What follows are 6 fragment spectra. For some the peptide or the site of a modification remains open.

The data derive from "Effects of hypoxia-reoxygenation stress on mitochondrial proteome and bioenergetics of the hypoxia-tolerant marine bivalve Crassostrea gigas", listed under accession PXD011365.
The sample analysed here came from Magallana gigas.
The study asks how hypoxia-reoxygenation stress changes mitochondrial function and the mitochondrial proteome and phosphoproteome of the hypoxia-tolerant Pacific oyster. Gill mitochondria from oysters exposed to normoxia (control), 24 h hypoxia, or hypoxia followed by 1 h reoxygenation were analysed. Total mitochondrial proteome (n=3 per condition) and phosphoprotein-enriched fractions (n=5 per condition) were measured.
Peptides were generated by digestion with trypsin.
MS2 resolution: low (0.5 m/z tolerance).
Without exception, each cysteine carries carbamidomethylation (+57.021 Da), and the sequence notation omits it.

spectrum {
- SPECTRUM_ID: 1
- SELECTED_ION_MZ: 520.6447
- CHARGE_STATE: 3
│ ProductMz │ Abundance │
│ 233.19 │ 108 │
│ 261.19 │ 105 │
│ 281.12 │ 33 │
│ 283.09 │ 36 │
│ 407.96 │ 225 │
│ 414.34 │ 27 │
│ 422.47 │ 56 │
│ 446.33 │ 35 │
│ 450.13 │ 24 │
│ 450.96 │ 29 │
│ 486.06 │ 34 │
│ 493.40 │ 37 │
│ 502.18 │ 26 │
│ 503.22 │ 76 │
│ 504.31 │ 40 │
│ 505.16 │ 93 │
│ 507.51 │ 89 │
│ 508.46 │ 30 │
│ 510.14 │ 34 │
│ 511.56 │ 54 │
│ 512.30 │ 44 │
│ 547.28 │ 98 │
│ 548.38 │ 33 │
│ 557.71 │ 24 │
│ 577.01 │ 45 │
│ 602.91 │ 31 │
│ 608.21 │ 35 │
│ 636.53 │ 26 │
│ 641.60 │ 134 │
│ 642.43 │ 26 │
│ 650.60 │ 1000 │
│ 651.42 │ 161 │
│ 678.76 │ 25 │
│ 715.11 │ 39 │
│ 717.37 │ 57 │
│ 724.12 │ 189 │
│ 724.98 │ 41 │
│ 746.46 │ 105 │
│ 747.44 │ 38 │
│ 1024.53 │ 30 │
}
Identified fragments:
ion	m/z
y(4)	446.33
y(5) +T	547.28
y(7) +GL	717.37
y(8)++ +P	407.96
y(10) +PL	1024.53
y(11)++ +K	577.01
y(12)++ +F	650.60
y(13)++ +F	724.12
b(2) +IF	261.19
b(6)	746.46
b(7)++ +P	422.47
b(8)++ +G	450.96
b(9)++ +L	507.51
y(12)-H2O++	641.60
a(2)	233.19
y(5) M+1	548.38
b(6) M+1	747.44
Peptide: IFFKPLPGLTLEGK (confidence 0.99)

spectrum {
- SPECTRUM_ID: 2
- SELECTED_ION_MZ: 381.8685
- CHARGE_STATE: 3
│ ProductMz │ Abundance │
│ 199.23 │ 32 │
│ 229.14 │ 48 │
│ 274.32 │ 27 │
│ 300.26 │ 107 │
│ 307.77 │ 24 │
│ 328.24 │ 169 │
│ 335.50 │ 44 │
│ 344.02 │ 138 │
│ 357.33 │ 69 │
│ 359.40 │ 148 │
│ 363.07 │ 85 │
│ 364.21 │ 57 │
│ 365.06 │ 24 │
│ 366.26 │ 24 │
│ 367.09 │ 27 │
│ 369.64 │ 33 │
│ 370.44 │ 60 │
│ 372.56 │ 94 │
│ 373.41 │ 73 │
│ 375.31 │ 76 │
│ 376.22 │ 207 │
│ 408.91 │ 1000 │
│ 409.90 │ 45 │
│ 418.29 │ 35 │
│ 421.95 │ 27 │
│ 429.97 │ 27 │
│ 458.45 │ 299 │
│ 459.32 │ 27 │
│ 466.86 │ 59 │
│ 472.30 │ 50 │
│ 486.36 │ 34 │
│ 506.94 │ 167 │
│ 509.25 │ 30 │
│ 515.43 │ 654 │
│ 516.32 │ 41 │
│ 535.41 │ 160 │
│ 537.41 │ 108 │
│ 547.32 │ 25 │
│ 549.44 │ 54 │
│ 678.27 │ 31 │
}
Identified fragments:
ion	m/z
y(5)++	359.40
y(6)++ +V	408.91
y(7)++ +V	458.45
y(8)++ +N	515.43
y(8)+++	344.02
y(9)+++ +G	363.07
b(3) +GGN	229.14
b(4) +V	328.24
parent-H2O+++	376.22
Peptide: GGNVVHLYER (confidence 0.99)

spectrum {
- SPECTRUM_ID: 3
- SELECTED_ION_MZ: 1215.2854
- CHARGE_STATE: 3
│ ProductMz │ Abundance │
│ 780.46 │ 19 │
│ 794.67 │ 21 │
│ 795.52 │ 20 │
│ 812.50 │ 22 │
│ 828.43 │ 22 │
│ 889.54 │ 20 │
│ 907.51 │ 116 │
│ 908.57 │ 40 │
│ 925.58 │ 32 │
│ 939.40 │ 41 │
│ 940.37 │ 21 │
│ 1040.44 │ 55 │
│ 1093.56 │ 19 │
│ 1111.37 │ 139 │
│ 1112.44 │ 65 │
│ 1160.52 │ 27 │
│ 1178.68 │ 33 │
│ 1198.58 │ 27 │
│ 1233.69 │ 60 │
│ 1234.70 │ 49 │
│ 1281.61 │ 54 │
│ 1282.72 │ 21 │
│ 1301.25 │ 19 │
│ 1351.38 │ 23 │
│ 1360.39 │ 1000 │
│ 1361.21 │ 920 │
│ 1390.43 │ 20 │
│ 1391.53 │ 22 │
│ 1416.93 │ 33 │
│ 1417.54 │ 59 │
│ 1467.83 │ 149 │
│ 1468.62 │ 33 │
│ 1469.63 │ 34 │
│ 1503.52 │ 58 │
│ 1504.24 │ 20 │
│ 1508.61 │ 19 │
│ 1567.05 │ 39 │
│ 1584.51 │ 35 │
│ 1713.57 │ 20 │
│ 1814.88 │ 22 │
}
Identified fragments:
ion	m/z
y(20)++	1111.37
y(22)++ +PF	1233.69
y(25)++ +PGV	1360.39
y(26)++ +L	1416.93
y(29)++ +QAT	1567.05
b(8)	812.50
b(9) +L	925.58
b(12) +PGV	1178.68
b(9)-H2O or y(25)+++	907.51
Peptide: ALLTLQATLPGVPFNYYGNEIGMTDHPTLSAPNK (confidence 0.60) or something unlisted (confidence 0.40)

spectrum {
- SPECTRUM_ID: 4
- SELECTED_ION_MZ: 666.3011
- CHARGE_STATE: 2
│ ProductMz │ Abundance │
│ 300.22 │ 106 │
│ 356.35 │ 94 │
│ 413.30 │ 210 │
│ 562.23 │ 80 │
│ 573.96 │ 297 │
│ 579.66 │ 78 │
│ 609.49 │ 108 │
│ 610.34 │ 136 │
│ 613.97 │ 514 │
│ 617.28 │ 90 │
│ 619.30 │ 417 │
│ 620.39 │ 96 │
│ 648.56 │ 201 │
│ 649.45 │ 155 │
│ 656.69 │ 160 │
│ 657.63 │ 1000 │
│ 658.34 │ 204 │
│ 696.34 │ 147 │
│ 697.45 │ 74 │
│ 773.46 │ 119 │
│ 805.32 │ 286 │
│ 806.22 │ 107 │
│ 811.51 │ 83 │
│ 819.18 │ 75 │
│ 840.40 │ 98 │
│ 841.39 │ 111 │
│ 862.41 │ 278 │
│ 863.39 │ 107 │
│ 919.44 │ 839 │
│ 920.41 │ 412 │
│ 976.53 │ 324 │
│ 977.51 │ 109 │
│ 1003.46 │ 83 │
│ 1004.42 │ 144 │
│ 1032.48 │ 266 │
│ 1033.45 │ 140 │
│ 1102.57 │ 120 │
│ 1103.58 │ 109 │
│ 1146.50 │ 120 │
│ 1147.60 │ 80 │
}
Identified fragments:
ion	m/z
y(4)	562.23
y(5) +G	619.30
y(6) +W	805.32
y(7) +G	862.41
y(8) +G	919.44
y(9) +L	1032.48
y(10) +N	1146.50
y(10)++	573.96
y(11)++ +A	609.49
b(3) +NAN	300.22
b(4) +L	413.30
b(7)-NH3	696.34
parent-H2O++	657.63
y(5) M+1	620.39
b(7)-NH3 M+1	697.45
y(6) M+1	806.22
y(7) M+1	863.39
y(8) M+1	920.41
y(9) M+1	1033.45
y(10) M+1	1147.60
Peptide: NANLGGWGEEER (confidence 0.99)

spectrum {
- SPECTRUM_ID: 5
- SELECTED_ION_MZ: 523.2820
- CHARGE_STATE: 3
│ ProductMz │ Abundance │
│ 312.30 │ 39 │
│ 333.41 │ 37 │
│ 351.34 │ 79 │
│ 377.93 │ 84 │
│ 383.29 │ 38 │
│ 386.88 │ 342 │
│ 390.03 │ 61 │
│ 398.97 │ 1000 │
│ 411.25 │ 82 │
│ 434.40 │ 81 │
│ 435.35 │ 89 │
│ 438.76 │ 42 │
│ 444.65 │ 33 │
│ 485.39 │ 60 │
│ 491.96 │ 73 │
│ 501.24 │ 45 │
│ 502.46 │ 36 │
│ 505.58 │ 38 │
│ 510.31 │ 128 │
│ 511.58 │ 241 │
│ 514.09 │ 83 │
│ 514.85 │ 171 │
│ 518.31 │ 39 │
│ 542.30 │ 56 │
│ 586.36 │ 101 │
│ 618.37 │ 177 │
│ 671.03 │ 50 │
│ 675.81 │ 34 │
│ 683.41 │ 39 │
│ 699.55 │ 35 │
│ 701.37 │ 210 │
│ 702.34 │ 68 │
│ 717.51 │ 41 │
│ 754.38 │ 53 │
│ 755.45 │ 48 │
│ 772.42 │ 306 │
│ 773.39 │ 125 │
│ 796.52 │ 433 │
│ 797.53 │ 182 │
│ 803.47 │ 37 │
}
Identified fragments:
ion	m/z
y(5)	485.39
y(6) +T	586.36
y(7) +L	699.55
y(8) +P	796.52
y(8)++	398.97
y(9)++ +A	434.40
b(6)	701.37
b(7) +A	772.42
b(7)++	386.88
b(8)++ +P	435.35
b(9)++ +L	491.96
b(10)++ +T	542.30
b(3)-NH3	312.30
b(6)-H2O	683.41
b(7)-H2O	754.38
b(7)-H2O++	377.93
b(6) M+1	702.34
b(7) M+1	773.39
y(8) M+1	797.53
Peptide: QLSDQEAPLTPGIAK (confidence 0.90)

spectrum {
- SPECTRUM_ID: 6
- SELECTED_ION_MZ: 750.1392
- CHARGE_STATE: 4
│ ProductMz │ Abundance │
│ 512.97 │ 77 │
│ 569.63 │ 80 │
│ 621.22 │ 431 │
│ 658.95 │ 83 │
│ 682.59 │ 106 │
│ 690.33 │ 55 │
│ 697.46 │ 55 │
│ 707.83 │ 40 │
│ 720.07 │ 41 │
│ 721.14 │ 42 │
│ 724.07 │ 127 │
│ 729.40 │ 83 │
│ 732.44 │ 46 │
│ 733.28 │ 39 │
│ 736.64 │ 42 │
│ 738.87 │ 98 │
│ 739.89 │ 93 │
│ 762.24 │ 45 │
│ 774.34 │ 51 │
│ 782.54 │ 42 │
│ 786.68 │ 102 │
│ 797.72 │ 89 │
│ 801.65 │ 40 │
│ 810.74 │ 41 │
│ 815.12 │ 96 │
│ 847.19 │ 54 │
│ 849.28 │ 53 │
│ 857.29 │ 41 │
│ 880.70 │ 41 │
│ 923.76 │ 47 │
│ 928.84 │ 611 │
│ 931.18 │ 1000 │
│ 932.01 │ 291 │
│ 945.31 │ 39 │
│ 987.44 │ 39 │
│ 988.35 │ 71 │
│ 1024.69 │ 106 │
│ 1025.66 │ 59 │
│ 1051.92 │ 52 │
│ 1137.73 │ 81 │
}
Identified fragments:
ion	m/z
y(13)++	697.46
y(15)++ +AE	797.72
y(18)++ +PAV	931.18
y(18)+++	621.22
y(19)++ +I	987.44
y(19)+++	658.95
y(20)++ +E	1051.92
y(27)+++	928.84
b(8)	782.54
b(10) +LE	1024.69
b(10)++	512.97
b(11) +I	1137.73
b(11)++	569.63
b(15)++	738.87
b(15)-H2O++	729.40
b(10) M+1	1025.66
Peptide: TLASKPALLEIPAVAEFSTGEVMGHSADR (confidence 0.90)